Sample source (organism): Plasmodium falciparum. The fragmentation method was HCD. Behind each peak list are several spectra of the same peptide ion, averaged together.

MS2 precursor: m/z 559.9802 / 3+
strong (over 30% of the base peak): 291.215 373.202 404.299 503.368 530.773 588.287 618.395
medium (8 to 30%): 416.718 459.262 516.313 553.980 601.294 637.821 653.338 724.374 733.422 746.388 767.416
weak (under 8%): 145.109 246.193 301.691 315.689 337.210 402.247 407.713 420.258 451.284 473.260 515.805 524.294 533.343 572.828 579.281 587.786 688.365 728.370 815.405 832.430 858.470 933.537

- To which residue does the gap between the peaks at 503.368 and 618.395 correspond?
  Gap of 115.027 observed, consistent with residue mass 115.027 for aspartate (D).

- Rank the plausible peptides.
  1) [+144.1021]-SIREDSLDDVLK[+144.1021]	0.99

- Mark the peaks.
  y1 at 291.22; y2 at 404.30; y3 at 503.37; y4 at 618.40; y5 at 733.42; y7 at 933.54; b4²⁺ at 315.69; b5²⁺ at 373.20; b6 at 832.43; b6²⁺ at 416.72; b7²⁺ at 473.26; b8²⁺ at 530.77; b9²⁺ at 588.29; b10²⁺ at 637.82; b5-NH3 at 728.37; b6-NH3 at 815.41; b6-H2O²⁺ at 407.71; b9-H2O²⁺ at 579.28; p-H2O³⁺ at 553.98; tag ion at 145.11

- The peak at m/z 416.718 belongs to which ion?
  It is b6²⁺ at m/z 416.718: the first 6 residues (SIREDS), charge 2+.